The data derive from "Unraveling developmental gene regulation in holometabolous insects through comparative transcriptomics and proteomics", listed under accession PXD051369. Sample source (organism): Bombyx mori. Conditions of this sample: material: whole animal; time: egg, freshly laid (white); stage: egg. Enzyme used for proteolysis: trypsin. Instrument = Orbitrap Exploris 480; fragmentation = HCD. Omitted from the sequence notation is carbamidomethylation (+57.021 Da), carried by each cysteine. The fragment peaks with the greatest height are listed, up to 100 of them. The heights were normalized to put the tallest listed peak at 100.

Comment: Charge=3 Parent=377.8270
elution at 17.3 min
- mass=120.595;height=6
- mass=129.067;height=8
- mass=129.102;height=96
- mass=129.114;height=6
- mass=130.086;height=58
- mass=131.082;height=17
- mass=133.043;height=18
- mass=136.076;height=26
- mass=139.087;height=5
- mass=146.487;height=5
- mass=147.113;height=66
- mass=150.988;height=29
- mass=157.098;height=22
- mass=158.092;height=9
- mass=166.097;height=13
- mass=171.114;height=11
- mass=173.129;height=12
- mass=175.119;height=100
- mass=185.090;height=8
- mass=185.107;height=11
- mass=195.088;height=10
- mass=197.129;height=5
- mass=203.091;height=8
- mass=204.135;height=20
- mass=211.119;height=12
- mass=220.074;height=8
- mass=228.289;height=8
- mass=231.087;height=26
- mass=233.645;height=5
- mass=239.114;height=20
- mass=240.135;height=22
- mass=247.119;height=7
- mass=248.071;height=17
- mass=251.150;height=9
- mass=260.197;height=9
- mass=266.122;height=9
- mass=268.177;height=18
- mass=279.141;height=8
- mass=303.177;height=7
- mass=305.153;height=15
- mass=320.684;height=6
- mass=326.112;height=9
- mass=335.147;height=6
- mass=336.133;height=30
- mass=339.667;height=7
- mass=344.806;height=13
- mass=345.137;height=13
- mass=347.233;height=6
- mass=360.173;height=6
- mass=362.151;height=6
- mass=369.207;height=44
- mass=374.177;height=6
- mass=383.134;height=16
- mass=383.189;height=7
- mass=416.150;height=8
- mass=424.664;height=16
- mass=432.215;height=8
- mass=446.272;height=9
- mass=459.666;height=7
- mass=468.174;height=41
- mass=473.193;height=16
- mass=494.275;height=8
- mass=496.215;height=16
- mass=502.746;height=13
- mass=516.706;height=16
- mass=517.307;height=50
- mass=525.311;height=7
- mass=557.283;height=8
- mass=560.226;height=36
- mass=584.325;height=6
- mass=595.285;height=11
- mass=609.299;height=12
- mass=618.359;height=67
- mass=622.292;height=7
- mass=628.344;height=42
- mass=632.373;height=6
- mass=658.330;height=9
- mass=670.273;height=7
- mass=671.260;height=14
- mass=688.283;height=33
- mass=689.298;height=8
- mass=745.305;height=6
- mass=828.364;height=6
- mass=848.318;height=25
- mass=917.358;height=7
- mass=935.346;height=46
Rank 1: not identified